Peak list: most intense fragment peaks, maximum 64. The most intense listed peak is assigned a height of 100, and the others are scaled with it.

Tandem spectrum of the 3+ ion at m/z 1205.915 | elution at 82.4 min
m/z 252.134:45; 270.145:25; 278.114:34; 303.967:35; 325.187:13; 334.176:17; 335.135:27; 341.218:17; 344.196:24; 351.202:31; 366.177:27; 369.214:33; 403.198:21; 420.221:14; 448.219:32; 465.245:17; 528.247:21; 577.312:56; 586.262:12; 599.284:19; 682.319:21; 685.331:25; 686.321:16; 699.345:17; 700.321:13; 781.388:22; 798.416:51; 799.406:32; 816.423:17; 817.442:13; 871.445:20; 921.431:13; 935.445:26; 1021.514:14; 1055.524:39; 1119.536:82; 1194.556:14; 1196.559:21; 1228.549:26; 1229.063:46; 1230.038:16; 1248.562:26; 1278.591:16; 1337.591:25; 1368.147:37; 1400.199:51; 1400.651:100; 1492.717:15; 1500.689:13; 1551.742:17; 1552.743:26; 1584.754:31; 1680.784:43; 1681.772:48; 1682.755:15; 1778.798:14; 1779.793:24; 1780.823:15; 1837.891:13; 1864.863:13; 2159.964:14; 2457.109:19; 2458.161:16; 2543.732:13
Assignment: IGYNPATVPFVPISGWHGDN[+0.9840]MLEPSPNM[+15.9949]PWFK - moderate, 70%; IGYNPATVPFVPISGWHGDN[+0.9840]MLEPSP[+15.9949]NMPWFK - very low, 5%
Positional isomers that this scan does not fully resolve.
Observed mass: 3614.723 Da
Peak labels (top candidate):
577.312 y4
935.445 y7
1119.536 y9
1248.562 y10
1492.717 y12
1779.793 y15
2159.964 y18
2457.109 y21
1229.063 y21^2
1278.591 y22^2
1400.651 y24^2
1500.689 y26^2
1584.754 y28^2
334.176 b3
448.219 b4
816.423 b8
871.445 y7-64
528.247 b5-17
599.284 b6-17
699.345 b7-18
700.321 b7-17
798.416 b8-18
799.406 b8-17
420.221 a4
252.134 internal PAT-18
270.145 internal PAT
278.114 internal YN
335.135 internal GYN
344.196 internal VPF
369.214 internal PATV

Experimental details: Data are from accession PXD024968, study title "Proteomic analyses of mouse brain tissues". Sample source (organism): Mus musculus. The peptides come from proteins digested with trypsin. Fragmentation was carried out by HCD, with Q Exactive HF as the instrument.